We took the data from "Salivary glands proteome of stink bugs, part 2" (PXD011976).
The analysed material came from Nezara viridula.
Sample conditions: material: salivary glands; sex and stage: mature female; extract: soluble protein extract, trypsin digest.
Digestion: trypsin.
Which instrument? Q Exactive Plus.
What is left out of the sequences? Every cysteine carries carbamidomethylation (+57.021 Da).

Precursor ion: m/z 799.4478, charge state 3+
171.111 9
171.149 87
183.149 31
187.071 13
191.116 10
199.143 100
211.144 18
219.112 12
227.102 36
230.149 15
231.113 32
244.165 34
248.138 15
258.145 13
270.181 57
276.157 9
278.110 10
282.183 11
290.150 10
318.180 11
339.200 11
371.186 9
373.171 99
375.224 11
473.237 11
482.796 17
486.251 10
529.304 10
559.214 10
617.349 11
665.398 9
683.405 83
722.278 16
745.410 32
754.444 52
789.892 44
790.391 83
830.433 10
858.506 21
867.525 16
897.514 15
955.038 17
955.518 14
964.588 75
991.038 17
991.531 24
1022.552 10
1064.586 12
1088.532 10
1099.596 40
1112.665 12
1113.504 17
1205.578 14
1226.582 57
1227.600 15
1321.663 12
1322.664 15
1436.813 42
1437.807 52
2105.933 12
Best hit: VVAFADGATKPIDFPIAPAVATPK, 90%
Modifications: none
Formula: C113H178N26O31
Precursor error: +2.7 ppm
Intensity explained: 57%
Cleavages seen: 11 of 23
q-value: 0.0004
From protein: acetyl-CoA C-acetyltransferase (NEZAVI_LOCUS11436, A0A9P0MTE5)
Protein positions: 297-320
Species: Nezara viridula
Order not shown by the fragments: F4-A5, G7-K10, P11-F14, P18-V20, A21-T22, P23-K24
Marked peaks: {"internal-VA": 171.111, "a(2)": 171.149, "internal-PI-28": 183.149, "internal-AD": 187.071, "internal-AF-28": 191.116, "b(2)": 199.143, "internal-PI": 211.144, "internal-AF": 219.112, "internal-TK": 230.149, "y(2)": 244.165, "b(3)": 270.181, "internal-PIA": 282.183, "internal-AFA": 290.150, "internal-VAF": 318.180, "internal-APAV": 339.200, "internal-PIDF": 473.237, "y(10)^2": 482.796, "y(7)-18": 665.398, "y(7)": 683.405, "y(8)": 754.444, "y(9)": 867.525, "y(18)^2": 897.514, "y(19)^2": 955.038, "y(10)": 964.588, "b(20)^2": 991.038, "b(20)^2 13C": 991.531, "y(22)^2": 1099.596, "y(14)": 1436.813, "y(14) 13C": 1437.807}
Probable co-eluting peptide: QFGENYIQELVEK (2+), giving y(2) 276.157, y(3) 375.224, y(5) 617.349, y(6) 745.410, y(11) 1321.663